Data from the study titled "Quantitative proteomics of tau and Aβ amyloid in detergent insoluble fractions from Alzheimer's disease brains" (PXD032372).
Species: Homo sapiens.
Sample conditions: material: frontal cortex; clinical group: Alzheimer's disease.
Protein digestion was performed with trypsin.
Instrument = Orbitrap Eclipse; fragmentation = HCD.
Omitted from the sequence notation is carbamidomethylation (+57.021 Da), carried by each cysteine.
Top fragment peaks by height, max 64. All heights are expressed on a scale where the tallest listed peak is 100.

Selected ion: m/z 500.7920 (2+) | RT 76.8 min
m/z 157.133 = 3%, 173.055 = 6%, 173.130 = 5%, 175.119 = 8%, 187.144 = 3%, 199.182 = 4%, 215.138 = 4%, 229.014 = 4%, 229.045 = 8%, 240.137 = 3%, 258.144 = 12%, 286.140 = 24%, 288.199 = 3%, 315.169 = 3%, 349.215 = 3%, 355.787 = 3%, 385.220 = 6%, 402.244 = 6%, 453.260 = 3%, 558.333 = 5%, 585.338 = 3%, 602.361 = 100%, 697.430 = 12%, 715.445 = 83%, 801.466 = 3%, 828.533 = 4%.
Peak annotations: 175.119 y1 +R | 288.199 y2 +L | 402.244 y3 +N | 602.361 y5 +TV | 715.445 y6 +L | 828.533 y7 +L | 173.055 b2 +DG | 286.140 b3 +L | 385.220 y3-NH3 | 585.338 y5-NH3 | 697.430 y6-H2O | 258.144 a3 | 187.144 int. LT-CO | 215.138 int. LT
Call: DGLLTVNLR
P(correct): 99%
Elemental formula: C43H77N13O14; Calculated monoisotopic mass: 999.5713 Da; Precursor mass error: -1.8 ppm; Intensity explained: 85%; Cleavages seen: 6 of 8; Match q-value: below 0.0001; Protein: Pleckstrin homology domain-containing family B member 1 (PLEKHB1, Q9UF11); Organism: Homo sapiens; Order not fixed by the main ion series: D1-G2, T5-V6